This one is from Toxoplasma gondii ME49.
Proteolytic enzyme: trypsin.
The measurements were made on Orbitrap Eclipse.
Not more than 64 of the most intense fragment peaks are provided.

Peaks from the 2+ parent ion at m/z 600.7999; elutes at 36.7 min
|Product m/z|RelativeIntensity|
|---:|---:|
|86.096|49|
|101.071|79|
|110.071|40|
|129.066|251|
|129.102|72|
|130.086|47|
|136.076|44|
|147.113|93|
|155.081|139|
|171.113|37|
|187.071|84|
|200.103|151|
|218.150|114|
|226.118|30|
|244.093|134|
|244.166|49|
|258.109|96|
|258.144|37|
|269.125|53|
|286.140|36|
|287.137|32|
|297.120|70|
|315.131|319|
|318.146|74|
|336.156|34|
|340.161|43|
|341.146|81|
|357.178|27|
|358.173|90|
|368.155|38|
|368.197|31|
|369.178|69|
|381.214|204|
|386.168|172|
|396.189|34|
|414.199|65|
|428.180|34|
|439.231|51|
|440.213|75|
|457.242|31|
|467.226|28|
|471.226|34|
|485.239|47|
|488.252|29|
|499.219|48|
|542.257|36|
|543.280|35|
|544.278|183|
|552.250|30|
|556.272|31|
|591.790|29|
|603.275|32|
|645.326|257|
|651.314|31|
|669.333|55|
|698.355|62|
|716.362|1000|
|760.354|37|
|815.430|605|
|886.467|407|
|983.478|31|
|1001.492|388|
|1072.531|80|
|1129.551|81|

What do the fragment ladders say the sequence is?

Precursor: m/z 600.7999; charge: 2+; neutral mass: 1199.585 Da.

y series, C-terminal end first, starting from the mass of water plus a proton (19.018):
y1 147.113: +128.095 = K
y2 218.150: +71.037 = A
y3 381.214: +163.064 = Y
y4 544.278: +163.064 = Y
y5 645.326: +101.048 = T
y6 716.362: +71.036 = A
y7 815.430: +99.068 = V
y8 886.467: +71.037 = A
y9 1001.492: +115.025 = D
y10 1072.531: +71.039 = A
y11 1129.551: +57.020 = G
What is left from the last y ion to MH+: 71.04 = A

From a start of one proton (1.007), the b ions read from the N-terminal end:
b? 129.066: +128.059 = possibly Q, or A + G (order not shown)
b? 200.103: +71.037 = A
b? 315.131: +115.028 = D
b? 386.168: +71.037 = A
b? 485.239: +99.071 = V
b? 556.272: +71.033 = A

Assigned peptide AGADAVATYYAK, theoretical mass 1199.582 Da.

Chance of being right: 99%
Annotated peaks: 147.113 [y1] | 218.150 [y2] | 381.214 [y3] | 544.278 [y4] | 645.326 [y5] | 716.362 [y6] | 815.430 [y7] | 886.467 [y8] | 1001.492 [y9] | 1072.531 [y10] | 1129.551 [y11] | 129.066 [b2] | 200.103 [b3] | 315.131 [b4] | 386.168 [b5] | 485.239 [b6] | 556.272 [b7] | 129.102 [y1-H2O] | 130.086 [y1-NH3] | 698.355 [y6-H2O] | 983.478 [y9-H2O] | 297.120 [b4-H2O] | 368.155 [b5-H2O] | 467.226 [b6-H2O] | 101.071 [a2] | 287.137 [a4] | 358.173 [a5] | 457.242 [a6] | 591.790 [p-H2O²⁺] | 171.113 [internal AV] | 187.071 [internal AD] | 244.093 [internal GAD] | 258.109 [internal ADA] | 286.140 [internal DAV] | 318.146 [internal ATY-H2O] | 336.156 [internal ATY] | 357.178 [internal ADAV] | 428.180 [internal TYY] | 499.219 [internal ATYY] | 136.076 [Imm-Y]